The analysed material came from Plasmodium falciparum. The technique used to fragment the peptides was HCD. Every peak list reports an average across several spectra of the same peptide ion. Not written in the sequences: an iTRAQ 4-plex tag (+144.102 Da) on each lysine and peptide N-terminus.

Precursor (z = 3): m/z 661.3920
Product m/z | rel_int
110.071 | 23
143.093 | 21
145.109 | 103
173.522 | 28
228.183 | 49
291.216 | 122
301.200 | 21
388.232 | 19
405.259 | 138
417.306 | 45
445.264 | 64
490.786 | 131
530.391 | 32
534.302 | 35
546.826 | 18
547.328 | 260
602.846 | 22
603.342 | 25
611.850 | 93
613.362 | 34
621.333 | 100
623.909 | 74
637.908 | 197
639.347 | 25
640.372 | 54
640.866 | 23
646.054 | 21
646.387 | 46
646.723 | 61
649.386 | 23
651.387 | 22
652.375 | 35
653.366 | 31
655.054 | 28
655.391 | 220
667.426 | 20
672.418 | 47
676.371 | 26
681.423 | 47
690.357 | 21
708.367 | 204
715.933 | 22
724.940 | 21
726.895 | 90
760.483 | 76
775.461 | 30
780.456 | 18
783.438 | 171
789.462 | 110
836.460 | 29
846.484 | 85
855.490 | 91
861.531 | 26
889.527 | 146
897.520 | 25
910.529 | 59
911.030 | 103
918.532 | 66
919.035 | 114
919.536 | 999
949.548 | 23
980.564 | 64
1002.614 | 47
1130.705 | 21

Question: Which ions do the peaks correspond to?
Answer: 291.216 [y_1 +K], 405.259 [y_2 +N], 534.302 [y_3 +E], 621.333 [y_4 +S], 708.367 [y_5 +S], 980.564 [y_6 +K], 490.786 [y_6++], 547.328 [y_7++ +I], 611.850 [y_8++ +E], 676.371 [y_9++ +E], 726.895 [y_10++ +T], 783.438 [y_11++ +L], 417.306 [b_1 +K], 530.391 [b_2 +L], 760.483 [b_4 +TE], 889.527 [b_5 +E], 445.264 [b_5++], 1002.614 [b_6 +I], 637.908 [b_7++ +K], 681.423 [b_8++ +S], 724.940 [b_9++ +S], 789.462 [b_10++ +E], 846.484 [b_11++ +N], 388.232 [y_2-NH3], 690.357 [y_5-H2O], 602.846 [y_8-H2O++], 672.418 [b_8-H2O++], 715.933 [b_9-H2O++], 780.456 [b_10-H2O++], 861.531 [a_5], 655.391 [parent-H2O+++], 145.109 [whole tag], 603.342 [y_8-H2O++ isotope]

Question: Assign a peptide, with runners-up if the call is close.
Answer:
1) KLTEEIKSSENK - 99%

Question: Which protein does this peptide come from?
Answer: Merozoite surface protein 1 (MSP1, Q8I0U8), residues 601 to 612.